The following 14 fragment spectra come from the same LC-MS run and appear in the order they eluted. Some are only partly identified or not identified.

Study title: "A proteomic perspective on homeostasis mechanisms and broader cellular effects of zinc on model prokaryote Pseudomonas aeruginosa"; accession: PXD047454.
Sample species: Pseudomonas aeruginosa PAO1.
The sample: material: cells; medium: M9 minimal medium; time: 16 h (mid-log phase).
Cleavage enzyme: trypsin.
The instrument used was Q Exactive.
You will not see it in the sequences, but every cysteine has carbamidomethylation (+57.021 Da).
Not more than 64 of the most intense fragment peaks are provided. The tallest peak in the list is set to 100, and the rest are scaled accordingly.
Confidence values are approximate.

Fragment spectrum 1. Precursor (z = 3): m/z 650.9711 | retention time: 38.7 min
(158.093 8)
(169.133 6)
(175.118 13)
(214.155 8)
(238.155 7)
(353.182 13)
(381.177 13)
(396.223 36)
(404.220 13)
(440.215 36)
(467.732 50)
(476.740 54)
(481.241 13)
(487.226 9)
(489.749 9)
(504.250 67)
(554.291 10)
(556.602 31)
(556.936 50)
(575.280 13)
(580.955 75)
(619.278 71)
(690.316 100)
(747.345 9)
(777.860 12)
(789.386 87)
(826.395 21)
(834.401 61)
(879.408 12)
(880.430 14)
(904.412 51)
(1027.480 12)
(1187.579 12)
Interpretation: no confident match
Observed mass: 1949.891 Da

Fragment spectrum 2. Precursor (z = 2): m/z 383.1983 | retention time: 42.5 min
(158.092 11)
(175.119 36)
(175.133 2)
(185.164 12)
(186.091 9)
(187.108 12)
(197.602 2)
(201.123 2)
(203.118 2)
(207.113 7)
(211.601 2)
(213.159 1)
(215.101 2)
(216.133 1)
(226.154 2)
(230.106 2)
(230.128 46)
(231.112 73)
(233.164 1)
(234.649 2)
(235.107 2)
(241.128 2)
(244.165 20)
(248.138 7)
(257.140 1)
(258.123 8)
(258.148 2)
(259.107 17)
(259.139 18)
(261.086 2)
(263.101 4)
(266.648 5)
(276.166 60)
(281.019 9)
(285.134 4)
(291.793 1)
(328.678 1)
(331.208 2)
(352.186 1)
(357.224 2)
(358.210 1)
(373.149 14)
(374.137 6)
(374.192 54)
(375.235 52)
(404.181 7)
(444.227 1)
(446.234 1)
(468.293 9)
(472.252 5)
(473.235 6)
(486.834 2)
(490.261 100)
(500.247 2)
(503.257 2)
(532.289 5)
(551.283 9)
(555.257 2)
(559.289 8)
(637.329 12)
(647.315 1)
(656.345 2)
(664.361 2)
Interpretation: unknown
Observed mass: 764.382 Da

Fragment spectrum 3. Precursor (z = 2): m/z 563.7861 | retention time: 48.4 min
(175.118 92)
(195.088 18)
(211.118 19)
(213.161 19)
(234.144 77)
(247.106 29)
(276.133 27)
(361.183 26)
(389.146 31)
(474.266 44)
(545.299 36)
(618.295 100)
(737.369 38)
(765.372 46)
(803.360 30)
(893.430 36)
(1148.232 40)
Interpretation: ARDFQFQSK (confidence 75%) or anything else (confidence 25%)
Observed mass: 1125.558 Da
Peaks accounted for:
- 211.118: b2-NH3
- 234.144: y2
- 618.295: b5
- 737.369: a6
- 765.372: b6
- 893.430: b7

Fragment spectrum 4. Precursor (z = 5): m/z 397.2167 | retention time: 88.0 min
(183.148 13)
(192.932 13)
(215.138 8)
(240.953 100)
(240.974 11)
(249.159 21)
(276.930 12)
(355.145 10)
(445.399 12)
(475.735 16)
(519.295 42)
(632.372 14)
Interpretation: (+42.01)-MTSPHIRDAVISLLMAGK (confidence 60%) or anything else (confidence 40%)
Observed mass: 1981.047 Da
Peaks accounted for:
- 519.295: y5
- 632.372: y6

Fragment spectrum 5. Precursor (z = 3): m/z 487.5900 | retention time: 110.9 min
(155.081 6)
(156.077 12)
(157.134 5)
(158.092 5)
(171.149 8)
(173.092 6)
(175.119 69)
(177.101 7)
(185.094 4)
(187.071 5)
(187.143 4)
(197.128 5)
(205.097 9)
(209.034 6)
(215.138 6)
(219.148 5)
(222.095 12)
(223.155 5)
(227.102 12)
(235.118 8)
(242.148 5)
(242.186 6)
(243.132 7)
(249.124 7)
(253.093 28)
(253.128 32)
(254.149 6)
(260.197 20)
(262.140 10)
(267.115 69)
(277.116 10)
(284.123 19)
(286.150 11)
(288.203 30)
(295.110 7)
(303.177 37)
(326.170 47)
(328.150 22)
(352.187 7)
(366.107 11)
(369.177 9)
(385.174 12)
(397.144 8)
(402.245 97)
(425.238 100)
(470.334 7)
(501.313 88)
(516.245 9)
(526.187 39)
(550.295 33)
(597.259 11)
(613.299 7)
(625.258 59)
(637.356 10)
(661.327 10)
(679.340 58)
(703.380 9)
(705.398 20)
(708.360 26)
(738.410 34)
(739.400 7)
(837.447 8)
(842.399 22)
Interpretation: no reliable match
Observed mass: 1459.748 Da

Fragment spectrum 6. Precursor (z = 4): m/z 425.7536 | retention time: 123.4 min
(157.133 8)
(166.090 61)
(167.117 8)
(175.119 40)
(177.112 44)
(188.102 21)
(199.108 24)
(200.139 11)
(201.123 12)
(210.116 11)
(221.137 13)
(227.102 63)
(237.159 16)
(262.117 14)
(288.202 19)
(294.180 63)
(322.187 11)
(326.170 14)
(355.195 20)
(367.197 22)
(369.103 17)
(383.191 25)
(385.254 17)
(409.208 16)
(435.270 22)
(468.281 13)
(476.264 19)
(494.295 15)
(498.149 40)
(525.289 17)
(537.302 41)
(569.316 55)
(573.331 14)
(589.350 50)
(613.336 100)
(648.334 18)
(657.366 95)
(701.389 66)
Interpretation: no peptide assigned
Observed mass: 1698.985 Da

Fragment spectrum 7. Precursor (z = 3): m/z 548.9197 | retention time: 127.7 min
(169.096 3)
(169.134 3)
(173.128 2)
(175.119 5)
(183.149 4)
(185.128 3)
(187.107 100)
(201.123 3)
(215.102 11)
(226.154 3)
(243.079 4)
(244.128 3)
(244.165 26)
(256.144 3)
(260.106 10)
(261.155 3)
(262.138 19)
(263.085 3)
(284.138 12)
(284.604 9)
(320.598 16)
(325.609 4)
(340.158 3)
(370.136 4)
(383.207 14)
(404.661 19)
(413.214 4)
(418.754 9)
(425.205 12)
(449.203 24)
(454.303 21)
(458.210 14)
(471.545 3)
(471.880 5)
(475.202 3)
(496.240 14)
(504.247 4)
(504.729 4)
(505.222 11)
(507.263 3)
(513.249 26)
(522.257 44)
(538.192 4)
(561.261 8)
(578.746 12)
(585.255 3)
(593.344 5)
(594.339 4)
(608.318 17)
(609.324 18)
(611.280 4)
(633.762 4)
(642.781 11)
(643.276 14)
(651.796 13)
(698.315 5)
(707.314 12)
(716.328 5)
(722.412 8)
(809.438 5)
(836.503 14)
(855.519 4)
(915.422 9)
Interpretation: not identified
Observed mass: 1643.737 Da

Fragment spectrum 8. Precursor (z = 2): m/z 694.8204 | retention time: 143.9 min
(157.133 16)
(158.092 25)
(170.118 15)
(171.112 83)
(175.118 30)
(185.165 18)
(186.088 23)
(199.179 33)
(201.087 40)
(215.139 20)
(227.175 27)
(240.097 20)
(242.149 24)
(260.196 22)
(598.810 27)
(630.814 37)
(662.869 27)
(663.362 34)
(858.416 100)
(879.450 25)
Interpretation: GLAECPFEFYR (confidence 70%) or anything else (confidence 30%)
Observed mass: 1387.626 Da
Peaks accounted for:
- 158.092: y1-NH3
- 171.112: b2
- 175.118: y1
- 201.087: AE internal
- 242.149: b3
- 858.416: y6

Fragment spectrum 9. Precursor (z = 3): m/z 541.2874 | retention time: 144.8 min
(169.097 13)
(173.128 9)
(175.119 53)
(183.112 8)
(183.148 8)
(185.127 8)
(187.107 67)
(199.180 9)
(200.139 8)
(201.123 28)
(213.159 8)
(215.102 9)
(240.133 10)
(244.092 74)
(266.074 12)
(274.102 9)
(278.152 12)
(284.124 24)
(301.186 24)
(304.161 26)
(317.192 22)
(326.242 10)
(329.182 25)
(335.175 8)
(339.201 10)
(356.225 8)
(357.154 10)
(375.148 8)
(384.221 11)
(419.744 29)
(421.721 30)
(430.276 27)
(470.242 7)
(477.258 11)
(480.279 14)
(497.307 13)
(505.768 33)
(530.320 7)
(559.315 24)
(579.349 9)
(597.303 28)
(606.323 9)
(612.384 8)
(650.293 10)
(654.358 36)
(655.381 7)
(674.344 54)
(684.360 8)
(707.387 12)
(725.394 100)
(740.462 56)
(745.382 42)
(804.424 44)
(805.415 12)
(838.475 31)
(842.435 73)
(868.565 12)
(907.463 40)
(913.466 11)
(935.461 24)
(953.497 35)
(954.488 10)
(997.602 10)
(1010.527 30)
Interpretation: none found
Observed mass: 1620.840 Da

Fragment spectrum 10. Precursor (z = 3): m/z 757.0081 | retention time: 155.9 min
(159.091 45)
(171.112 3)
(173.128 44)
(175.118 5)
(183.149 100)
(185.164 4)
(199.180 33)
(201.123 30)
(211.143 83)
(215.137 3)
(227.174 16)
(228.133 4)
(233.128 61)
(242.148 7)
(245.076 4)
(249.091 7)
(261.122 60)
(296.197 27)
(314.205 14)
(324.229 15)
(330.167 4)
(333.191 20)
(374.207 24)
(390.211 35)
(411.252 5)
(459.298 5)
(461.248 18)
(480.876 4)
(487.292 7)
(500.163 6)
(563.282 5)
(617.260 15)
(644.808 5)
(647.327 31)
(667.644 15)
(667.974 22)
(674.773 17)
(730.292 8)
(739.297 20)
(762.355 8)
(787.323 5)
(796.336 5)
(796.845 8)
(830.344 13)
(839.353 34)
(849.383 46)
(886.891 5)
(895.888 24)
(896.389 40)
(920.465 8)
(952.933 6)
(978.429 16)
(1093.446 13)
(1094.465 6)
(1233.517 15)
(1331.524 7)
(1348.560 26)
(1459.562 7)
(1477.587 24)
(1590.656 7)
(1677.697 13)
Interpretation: no confident match
Observed mass: 2268.002 Da

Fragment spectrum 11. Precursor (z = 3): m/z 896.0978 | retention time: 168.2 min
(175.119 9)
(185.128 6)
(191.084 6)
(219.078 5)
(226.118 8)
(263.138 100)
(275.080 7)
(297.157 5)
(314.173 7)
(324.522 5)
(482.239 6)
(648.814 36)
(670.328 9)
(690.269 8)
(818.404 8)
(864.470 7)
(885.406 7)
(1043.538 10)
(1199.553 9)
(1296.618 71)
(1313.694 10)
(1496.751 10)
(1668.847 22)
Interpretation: no confident match
Observed mass: 2685.272 Da

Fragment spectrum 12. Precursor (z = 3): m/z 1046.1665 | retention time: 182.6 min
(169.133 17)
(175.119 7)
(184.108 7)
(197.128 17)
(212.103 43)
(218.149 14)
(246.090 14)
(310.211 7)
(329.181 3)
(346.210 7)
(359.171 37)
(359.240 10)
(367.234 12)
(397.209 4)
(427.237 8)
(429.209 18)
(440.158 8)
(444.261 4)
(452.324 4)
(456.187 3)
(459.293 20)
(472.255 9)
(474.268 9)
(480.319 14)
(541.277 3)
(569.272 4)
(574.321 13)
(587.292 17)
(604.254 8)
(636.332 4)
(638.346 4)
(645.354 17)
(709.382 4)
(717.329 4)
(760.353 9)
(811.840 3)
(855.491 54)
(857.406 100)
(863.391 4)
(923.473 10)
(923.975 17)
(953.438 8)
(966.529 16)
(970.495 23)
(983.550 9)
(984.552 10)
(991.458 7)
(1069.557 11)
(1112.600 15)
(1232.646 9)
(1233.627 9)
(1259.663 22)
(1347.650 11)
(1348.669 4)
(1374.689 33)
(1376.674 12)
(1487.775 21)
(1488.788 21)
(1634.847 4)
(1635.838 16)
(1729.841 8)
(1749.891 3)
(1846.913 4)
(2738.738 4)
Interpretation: no peptide assigned
Observed mass: 3135.478 Da
Some peaks fit a peptide that may have been co-isolated: MNPNFLDFEQPIADLQAK (2+), giving y2 218.149, b2 246.090, y3 346.210, y4 459.293, y5 574.321, b5 604.254, y6 645.354, y8 855.491, y9 983.550, y10 1112.600, y11 1259.663, y12 1374.689, y13 1487.775, y14 1634.847

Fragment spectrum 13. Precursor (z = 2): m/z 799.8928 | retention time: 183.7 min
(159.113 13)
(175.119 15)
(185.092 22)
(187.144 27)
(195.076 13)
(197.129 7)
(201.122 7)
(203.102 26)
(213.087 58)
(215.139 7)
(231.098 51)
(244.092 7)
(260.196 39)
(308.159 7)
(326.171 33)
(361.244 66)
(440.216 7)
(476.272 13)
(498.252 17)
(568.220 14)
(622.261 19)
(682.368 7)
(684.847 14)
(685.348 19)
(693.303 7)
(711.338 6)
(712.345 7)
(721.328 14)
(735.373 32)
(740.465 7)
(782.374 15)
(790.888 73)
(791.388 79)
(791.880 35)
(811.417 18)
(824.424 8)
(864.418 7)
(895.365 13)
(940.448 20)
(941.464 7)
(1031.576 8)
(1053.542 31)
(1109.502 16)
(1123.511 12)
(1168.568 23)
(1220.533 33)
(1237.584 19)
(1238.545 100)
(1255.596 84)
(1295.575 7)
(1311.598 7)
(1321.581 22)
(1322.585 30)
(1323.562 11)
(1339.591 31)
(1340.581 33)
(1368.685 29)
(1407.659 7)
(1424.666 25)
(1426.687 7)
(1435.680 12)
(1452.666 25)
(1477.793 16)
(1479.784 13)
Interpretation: unknown
Observed mass: 1597.771 Da

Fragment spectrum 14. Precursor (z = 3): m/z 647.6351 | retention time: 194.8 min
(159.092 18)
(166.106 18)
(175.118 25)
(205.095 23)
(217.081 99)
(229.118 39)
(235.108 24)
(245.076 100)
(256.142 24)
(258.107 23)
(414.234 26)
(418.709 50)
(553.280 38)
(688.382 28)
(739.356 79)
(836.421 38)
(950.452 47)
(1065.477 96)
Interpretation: no peptide assigned
Observed mass: 1939.883 Da